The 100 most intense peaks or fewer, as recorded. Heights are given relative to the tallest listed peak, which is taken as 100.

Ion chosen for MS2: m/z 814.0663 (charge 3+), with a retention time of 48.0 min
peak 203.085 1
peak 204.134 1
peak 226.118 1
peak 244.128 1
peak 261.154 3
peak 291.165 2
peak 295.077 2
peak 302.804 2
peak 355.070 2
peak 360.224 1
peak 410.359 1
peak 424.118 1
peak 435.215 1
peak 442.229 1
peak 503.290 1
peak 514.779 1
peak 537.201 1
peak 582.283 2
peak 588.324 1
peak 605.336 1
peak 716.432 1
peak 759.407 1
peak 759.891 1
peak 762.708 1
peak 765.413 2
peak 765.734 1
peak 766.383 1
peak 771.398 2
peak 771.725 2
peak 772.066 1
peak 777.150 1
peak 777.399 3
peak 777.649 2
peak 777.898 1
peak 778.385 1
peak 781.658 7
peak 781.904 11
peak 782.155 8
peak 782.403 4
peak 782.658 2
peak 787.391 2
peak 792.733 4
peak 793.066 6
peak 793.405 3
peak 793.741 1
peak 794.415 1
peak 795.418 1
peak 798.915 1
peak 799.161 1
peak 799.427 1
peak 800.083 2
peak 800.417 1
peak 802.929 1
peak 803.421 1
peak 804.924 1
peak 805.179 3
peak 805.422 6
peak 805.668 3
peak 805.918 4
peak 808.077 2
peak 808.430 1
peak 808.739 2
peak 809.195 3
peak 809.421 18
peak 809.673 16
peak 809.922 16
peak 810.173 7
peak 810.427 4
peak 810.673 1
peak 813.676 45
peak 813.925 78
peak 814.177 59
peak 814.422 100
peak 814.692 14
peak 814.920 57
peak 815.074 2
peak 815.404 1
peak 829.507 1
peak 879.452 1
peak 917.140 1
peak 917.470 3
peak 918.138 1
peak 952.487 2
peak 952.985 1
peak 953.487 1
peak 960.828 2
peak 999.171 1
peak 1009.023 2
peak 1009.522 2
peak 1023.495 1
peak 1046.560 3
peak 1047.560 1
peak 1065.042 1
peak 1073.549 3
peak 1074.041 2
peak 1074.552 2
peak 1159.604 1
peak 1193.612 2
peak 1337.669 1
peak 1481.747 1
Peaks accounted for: 261.154 -> y2; 360.224 -> y3; 588.324 -> y5; 716.432 -> y6; 829.507 -> y7; 1159.604 -> y10; 952.487 -> y16++; 1009.023 -> y17++; 1073.549 -> y18++; 295.077 -> b2; 424.118 -> b3; 537.201 -> b4; 244.128 -> y2-NH3; 1065.042 -> y18-NH3++; 792.733 -> precursor-CH4SO+++; 808.077 -> precursor-H2O+++; 793.066 -> precursor-CH4SO+++ isotope; 793.405 -> precursor-CH4SO+++ 2nd isotope; 793.741 -> precursor-CH4SO+++ 3rd isotope; 952.985 -> y16++ isotope; 953.487 -> y16++ 2nd isotope; 1009.522 -> y17++ isotope
Possible sequences:
- M(ox)M(ox)EIMTREVQTNDLKEVVNK: 0.90
Elemental formula: C100H174N28O36S3
Calculated mass: 2439.1808 Da
Precursor error: -1.5 ppm
Intensity explained: 7%
Cleavages seen: 9 of 19
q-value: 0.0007
Measured neutral mass: 2439.177 Da
Order not shown by the fragments: M5-Q10, T11-D13, E16-V17, N19-K20
Probably mixed in: RATYIGPSTVFGSSGK, 2+, precursor 814.43. Ions: 204.134 -> y2; 291.165 -> y3; 435.215 -> y5; 582.283 -> y6; 605.336 -> b5; 759.407 -> b7; 782.403 -> y8; 1046.560 -> b10; 1337.669 -> b13

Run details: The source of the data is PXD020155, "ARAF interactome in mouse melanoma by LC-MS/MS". Material from Mus musculus was analysed. Experimental condition: strain: NRAS-mutated mouse melanoma cells; material: cultured melanoma cells; medium: HAM F-12 with 10% fetal bovine serum; extract: anti-ARAF immunoprecipitation, on-bead tryptic digest. The protein sample was treated with trypsin for digestion. Setup: Q Exactive HF-X, HCD.